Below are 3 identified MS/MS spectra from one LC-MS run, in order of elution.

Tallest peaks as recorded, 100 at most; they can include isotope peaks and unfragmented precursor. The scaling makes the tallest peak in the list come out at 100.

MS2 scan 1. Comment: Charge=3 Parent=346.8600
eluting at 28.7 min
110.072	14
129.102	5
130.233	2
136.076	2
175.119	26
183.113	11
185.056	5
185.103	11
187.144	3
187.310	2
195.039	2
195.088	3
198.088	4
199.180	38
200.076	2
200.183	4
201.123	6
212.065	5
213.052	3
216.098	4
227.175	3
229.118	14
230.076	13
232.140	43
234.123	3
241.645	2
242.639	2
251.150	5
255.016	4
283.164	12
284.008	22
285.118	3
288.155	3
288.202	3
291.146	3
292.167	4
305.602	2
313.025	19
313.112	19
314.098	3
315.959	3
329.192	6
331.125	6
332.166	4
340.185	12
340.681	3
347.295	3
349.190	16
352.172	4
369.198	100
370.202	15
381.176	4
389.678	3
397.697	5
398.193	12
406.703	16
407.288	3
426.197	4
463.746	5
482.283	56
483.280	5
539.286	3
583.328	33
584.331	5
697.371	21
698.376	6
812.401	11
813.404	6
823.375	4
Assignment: ILDNTIHGR
Assignment confidence: 99%
Competing matches: none close
Assignments: 175.119 y1 | 232.140 y2 | 369.198 y3 | 185.103 y3++ | 482.283 y4 | 241.645 y4++ | 583.328 y5 | 292.167 y5++ | 697.371 y6 | 349.190 y6++ | 812.401 y7 | 406.703 y7++ | 227.175 b2 | 352.172 y3-NH3 | 283.164 y5-H2O++ | 340.185 y6-H2O++ | 340.681 y6-NH3++ | 397.697 y7-H2O++ | 398.193 y7-NH3++ | 539.286 b5-H2O | 199.180 a2 | 195.088 int. HG | 198.088 int. NT-H2O | 201.123 int. LD-CO | 216.098 int. NT | 229.118 int. LD | 230.076 int. DN | 251.150 int. IH | 313.112 int. DNT-H2O | 331.125 int. DNT | 110.072 immonium H | 200.183 a2 13C | 370.202 y3 13C | 584.331 y5 13C | 698.376 y6 13C | 813.404 y7 13C

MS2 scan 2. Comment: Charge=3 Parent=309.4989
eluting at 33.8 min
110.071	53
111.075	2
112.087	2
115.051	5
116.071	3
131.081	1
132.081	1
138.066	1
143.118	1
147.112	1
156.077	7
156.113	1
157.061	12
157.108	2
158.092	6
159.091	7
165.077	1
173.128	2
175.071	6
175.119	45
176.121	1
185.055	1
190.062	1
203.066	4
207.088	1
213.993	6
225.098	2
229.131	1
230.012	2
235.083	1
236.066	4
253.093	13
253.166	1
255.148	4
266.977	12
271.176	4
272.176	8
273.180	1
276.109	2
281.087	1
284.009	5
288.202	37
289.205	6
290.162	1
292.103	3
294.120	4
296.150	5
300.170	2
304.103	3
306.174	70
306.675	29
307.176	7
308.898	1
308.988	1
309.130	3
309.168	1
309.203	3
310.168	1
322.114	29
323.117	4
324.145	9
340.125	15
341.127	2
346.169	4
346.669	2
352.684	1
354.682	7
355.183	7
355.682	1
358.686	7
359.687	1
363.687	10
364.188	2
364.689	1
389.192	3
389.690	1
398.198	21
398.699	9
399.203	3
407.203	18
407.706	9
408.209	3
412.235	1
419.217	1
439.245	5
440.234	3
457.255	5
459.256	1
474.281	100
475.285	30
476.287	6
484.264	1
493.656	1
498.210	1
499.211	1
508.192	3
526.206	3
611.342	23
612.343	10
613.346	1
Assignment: ISDHWIR
Assignment confidence: 99%
Competing matches: none close
Assignments: 175.119 y1 | 288.202 y2 | 474.281 y3 | 611.342 y4 | 306.174 y4++ | 363.687 y5++ | 407.203 y6++ | 157.108 y1-H2O | 158.092 y1-NH3 | 271.176 y2-NH3 | 457.255 y3-NH3 | 229.131 y3-NH3++ | 354.682 y5-H2O++ | 398.198 y6-H2O++ | 173.128 a2 | 175.071 int. SD-CO | 185.055 int. SD-H2O | 203.066 int. SD | 225.098 int. DH-CO | 253.093 int. DH | 272.176 int. WI-CO | 296.150 int. HW-CO | 300.170 int. WI | 322.114 int. SDH-H2O | 324.145 int. HW | 340.125 int. SDH | 526.206 int. SDHW | 110.071 immonium H | 112.087 immonium R-NH3 | 159.091 immonium W | 111.075 immonium H 13C | 176.121 y1 13C | 273.180 int. WI-CO 13C | 289.205 y2 13C | 306.675 y4++ 13C | 307.176 y4++ 13C2 | 323.117 int. SDH-H2O 13C | 341.127 int. SDH 13C | 364.188 y5++ 13C | 364.689 y5++ 13C2 | 398.699 y6-H2O++ 13C | 399.203 y6-H2O++ 13C2 | 407.706 y6++ 13C | 408.209 y6++ 13C2 | 475.285 y3 13C | 476.287 y3 13C2 | 612.343 y4 13C | 613.346 y4 13C2

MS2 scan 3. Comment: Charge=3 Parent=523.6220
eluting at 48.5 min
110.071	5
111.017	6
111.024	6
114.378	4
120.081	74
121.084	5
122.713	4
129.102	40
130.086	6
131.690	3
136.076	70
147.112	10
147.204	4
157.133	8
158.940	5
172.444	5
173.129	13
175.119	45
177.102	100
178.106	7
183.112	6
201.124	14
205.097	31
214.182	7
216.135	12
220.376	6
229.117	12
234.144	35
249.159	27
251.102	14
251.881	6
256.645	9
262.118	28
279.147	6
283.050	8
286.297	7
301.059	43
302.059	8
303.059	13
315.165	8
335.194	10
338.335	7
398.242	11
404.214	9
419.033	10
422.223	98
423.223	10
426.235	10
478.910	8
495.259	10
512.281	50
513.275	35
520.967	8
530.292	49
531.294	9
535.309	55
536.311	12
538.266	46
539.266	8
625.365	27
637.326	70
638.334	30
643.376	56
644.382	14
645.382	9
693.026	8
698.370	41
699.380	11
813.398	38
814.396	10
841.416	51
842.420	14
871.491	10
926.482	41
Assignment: KSINSILDYISTSK
Assignment confidence: 99%
Competing matches: none close
Assignments: 147.112 y1 | 234.144 y2 | 335.194 y3 | 422.223 y4 | 535.309 y5 | 698.370 y6 | 813.398 y7 | 926.482 y8 | 216.135 b2 | 530.292 b5 | 643.376 b6 | 871.491 b8 | 129.102 y1-H2O | 130.086 y1-NH3 | 404.214 y4-H2O | 426.235 b4-NH3 | 512.281 b5-H2O | 256.645 b5-H2O++ | 625.365 b6-H2O | 173.129 int. SI-CO | 183.112 int. SI-H2O | 201.124 int. SI | 229.117 int. LD | 315.165 int. SIN | 136.076 immonium Y | 423.223 y4 13C | 531.294 b5 13C | 536.311 y5 13C | 644.382 b6 13C | 645.382 b6 13C2 | 699.380 y6 13C | 814.396 y7 13C

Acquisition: Species sampled: Homo sapiens. Peptides were fragmented with HCD.